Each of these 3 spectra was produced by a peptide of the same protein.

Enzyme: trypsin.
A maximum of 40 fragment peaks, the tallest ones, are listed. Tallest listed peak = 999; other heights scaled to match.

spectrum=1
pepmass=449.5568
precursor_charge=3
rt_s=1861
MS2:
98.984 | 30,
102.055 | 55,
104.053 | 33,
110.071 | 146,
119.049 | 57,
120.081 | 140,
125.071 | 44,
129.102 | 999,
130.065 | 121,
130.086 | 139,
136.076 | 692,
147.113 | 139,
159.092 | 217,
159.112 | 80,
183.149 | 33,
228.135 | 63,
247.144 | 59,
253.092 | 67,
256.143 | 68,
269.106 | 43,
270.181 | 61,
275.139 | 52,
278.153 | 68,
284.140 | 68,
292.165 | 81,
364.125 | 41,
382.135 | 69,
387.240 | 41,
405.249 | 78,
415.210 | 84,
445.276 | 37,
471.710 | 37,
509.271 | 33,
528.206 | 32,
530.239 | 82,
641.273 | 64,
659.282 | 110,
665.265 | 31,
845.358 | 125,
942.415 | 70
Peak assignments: y1 (147.113); y2 (278.153); y3 (415.210); y4 (530.239); y5 (659.282); y6 (845.358); y7 (942.415); y7(2+) (471.710); b2 (292.165); b3 (405.249); y1-H2O (129.102); y1-NH3 (130.086); y5-H2O (641.273); b2-NH3 (275.139); b3-H2O (387.240); internal DH (253.092); internal PW-CO (256.143); internal HM (269.106); internal PW (284.140); internal EDH-H2O (364.125); internal EDH (382.135); internal PWED (528.206); internal PWEDH (665.265); immonium E (102.055); immonium M (104.053); immonium H (110.071); immonium Y (136.076); immonium W (159.092)
Interpretation: YKLPWEDHMK
Match confidence: near certain, 99%

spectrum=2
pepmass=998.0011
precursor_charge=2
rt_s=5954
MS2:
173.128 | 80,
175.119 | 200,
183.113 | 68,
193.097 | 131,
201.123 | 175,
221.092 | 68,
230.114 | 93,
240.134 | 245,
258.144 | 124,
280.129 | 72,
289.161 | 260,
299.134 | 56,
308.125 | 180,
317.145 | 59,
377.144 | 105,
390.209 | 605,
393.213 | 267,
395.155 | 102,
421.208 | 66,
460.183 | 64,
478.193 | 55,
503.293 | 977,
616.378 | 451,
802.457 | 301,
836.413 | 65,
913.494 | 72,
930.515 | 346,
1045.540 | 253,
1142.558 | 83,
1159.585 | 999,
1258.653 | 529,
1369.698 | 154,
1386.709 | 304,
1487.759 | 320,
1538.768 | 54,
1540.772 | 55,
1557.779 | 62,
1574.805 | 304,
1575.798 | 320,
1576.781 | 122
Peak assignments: y1 (175.119); y2 (289.161); y3 (390.209); y4 (503.293); y5 (616.378); y6 (802.457); y7 (930.515); y8 (1045.540); y9 (1159.585); y10 (1258.653); y11 (1386.709); y12 (1487.759); y13 (1574.805); b2 (201.123); b3 (258.144); b4 (421.208); b8 (836.413); y7-NH3 (913.494); y9-NH3 (1142.558); y13-NH3 (1557.779); b2-H2O (183.113); b3-H2O (240.134); a2 (173.128); a4 (393.213); internal GY-CO (193.097); internal GY (221.092); internal TQ (230.114); internal STQ-H2O (299.134); internal SGY (308.125); internal STQ (317.145); internal SGYS (395.155); y13 M+1 (1575.798)
Interpretation: ISGYSTQVNDQWILTNR
Match confidence: near certain, 99%

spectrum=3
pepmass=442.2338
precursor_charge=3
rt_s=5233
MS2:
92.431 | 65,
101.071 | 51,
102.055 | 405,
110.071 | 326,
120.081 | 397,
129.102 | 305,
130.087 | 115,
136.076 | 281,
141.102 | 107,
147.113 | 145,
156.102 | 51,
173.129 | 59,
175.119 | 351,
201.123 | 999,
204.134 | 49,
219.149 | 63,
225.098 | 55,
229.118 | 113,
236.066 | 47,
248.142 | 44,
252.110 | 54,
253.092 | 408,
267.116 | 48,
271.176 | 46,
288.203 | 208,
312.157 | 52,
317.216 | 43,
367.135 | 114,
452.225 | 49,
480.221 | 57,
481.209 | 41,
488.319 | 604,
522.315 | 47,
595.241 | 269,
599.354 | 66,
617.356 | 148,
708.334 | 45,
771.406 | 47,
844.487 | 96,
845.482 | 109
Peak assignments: y1 (175.119); y2 (288.203); y4 (488.319); y5 (617.356); y7 (844.487); b2 (229.118); b4 (481.209); b5 (595.241); b6 (708.334); y2-NH3 (271.176); y5-H2O (599.354); a2 (201.123); internal DH-CO (225.098); internal HN (252.110); internal DH (253.092); internal DHN (367.135); internal IDHN (480.221); immonium E (102.055); immonium H (110.071)
Interpretation: DIDHNIESIIR
Match confidence: near certain, 99%

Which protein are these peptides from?
Formamidase (amiF, O25836, Helicobacter pylori).

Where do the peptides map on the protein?
DIDHNIESIIR (31-41), ISGYSTQVNDQWILTNR (189-205), YKLPWEDHMK (307-316).

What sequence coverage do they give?
Together they cover 38 out of 334 residues (11%).